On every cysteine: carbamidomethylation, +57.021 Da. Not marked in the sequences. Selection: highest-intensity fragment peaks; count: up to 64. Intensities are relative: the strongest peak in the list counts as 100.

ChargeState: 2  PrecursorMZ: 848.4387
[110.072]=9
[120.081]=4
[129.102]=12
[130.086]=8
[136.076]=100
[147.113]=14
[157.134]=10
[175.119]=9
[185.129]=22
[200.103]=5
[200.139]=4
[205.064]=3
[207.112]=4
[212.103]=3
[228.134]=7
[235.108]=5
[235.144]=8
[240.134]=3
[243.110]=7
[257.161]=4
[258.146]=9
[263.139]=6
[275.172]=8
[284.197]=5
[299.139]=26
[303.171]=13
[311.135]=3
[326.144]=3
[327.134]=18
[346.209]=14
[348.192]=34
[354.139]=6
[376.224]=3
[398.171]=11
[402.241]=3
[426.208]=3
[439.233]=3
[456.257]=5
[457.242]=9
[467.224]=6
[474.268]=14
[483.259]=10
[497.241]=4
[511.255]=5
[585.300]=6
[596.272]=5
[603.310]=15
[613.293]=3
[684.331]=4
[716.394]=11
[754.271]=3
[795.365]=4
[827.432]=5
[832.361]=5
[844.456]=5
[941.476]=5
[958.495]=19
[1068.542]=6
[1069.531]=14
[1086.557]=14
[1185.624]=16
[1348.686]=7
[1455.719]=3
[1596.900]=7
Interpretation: LAYYVQNQLEQAQK
Confidence in the match: 99%
Lower-ranked matches: none
Mods: none
Precursor mass error: +0.0 ppm
Explained intensity: 82%
Backbone bonds with an ion: 12 of 13
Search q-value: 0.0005
Neutral mass: 1694.863 Da
Order not fixed by the main ion series: L1-A2
Fragment ions: 147.113 [y1], 275.172 [y2], 346.209 [y3], 474.268 [y4], 603.310 [y5], 716.394 [y6], 844.456 [y7], 958.495 [y8], 1086.557 [y9], 1185.624 [y10], 1348.686 [y11], 185.129 [b2], 348.192 [b3], 511.255 [b4], 129.102 [y1-H2O], 130.086 [y1-NH3], 257.161 [y2-H2O], 258.146 [y2-NH3], 456.257 [y4-H2O], 457.242 [y4-NH3], 585.300 [y5-H2O], 827.432 [y7-NH3], 941.476 [y8-NH3], 1068.542 [y9-H2O], 1069.531 [y9-NH3], 157.134 [a2], 483.259 [a4], 200.103 [int(QA)], 200.139 [int(VQ-CO)], 207.112 [int(AY-CO)], 228.134 [int(VQ)], 235.108 [int(AY)], 235.144 [int(YV-CO)], 243.110 [int(QN)], 263.139 [int(YV)], 299.139 [int(YY-CO)], 327.134 [int(YY)], 398.171 [int(AYY)], 497.241 [int(AYYV)], 136.076 [immonium Y]

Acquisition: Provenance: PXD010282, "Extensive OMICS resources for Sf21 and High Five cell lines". Species in the dataset: Spodoptera frugiperda and Trichoplusia ni. Experimental condition: strain: Sf21; material: cells; extract: tryptic peptides, high pH reversed-phase prefractionated; method: MaxQuant Andromeda peak list, HCD FTMS. Digestion protease: trypsin. The peak lists were processed by MaxQuant, which moves fragments of known charge to their 1+ m/z.